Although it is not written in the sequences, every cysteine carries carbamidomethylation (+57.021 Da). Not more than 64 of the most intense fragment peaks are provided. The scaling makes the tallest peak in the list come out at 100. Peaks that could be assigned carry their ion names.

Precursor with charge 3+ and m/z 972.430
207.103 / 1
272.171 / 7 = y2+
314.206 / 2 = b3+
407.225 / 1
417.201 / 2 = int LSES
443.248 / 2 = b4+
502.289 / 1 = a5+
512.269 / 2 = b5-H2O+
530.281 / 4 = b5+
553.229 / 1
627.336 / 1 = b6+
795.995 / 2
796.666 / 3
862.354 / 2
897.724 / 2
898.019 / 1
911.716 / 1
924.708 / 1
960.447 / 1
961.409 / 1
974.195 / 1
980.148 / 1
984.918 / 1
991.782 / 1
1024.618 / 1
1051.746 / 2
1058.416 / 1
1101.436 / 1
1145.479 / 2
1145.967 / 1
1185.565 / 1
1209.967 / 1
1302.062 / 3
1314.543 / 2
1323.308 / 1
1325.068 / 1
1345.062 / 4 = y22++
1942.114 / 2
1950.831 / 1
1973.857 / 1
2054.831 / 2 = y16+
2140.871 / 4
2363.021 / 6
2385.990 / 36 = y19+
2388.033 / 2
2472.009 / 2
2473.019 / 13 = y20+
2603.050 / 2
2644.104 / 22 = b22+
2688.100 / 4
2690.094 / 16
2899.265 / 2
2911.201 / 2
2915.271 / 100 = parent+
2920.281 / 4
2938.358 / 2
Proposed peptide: LLSESPFSCDELTESDNKRCCDPR
Chance of being right: 90%
From protein: A-kinase anchor protein 4 (Akap4, Q60662) | Position in protein: 638-661 | Taxon: Mus musculus | Observed mass: 2914.268 Da | Residues whose order the peaks leave open: F7-S8, C9-D22, P23-R24

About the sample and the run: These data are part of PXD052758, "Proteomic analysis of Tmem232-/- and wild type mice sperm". In terms of species, the sample is from Mus musculus. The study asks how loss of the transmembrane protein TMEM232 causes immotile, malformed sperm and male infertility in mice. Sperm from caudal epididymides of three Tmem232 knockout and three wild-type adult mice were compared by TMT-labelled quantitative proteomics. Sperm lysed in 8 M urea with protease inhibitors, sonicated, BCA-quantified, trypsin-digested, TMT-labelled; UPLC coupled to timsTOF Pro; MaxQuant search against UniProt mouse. Experimental condition: material: sperm from caudal epididymis; time: 8 weeks old; multiplexed genotypes: Tmem232 knockout and wild type. Digestion was done with trypsin. Instrument used: timsTOF Pro. Fragment peaks have been charge-reduced to 1+ wherever their charge could be determined.